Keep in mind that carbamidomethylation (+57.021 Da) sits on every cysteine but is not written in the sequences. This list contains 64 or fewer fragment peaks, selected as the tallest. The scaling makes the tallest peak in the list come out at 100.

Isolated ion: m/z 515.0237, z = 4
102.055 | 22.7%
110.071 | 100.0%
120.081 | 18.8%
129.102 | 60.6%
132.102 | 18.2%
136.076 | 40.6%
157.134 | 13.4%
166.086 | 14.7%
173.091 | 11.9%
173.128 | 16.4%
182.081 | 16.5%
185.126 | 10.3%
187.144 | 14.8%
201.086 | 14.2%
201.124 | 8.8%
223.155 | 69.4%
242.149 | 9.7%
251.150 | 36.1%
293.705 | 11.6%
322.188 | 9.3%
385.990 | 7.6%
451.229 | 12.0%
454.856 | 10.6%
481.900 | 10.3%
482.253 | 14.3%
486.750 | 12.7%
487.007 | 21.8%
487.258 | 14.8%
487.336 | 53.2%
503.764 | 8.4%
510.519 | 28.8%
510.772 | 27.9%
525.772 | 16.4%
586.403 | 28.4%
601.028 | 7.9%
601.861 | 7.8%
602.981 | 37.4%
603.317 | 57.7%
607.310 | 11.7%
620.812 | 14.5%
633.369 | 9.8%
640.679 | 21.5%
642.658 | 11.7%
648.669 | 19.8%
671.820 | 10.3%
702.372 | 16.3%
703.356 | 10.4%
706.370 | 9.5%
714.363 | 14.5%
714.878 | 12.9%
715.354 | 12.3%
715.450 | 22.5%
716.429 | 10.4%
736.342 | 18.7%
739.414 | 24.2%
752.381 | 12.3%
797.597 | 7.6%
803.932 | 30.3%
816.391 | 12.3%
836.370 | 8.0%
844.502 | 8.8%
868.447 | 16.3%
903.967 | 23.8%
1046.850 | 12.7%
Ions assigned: y(1) +L (132.10); y(4) +ARK (487.34); y(5) +V (586.40); y(5)++ (293.71); y(6) +E (715.45); y(7) +E (844.50); y(12)++ (739.41); y(13)++ +E (803.93); y(14)++ +E (868.45); y(15)++ +A (903.97); y(15)+++ (602.98); y(16)+++ +I (640.68); b(2) +HI (251.15); b(3) +A (322.19); b(4) +E (451.23); b(9)++ (525.77); b(10)++ +Y (607.31); b(11)++ +E (671.82); b(12)++ +E (736.34); b(16)+++ (642.66); a(2) (223.16); parent-H2O++++ (510.52); parent-NH3++++ (510.77); int. IA-CO (157.13); int. AE-CO (173.09); int. IA (185.13); int. AE (201.09); immonium E (102.06); immonium H (110.07); immonium Y (136.08); y(15)+++ isotope (603.32)
Likeliest peptide: HIAEEADRKYEEVARKL - 99%
Mass error: -2.2 ppm
Intensity explained: 64%
Backbone bonds with an ion: 11 of 16
Order not shown by the fragments: A6-K9, A14-K16

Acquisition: Sample species: Homo sapiens. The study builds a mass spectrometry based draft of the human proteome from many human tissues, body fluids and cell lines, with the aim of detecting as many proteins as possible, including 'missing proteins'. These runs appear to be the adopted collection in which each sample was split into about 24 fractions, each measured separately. Fragmentation used: HCD.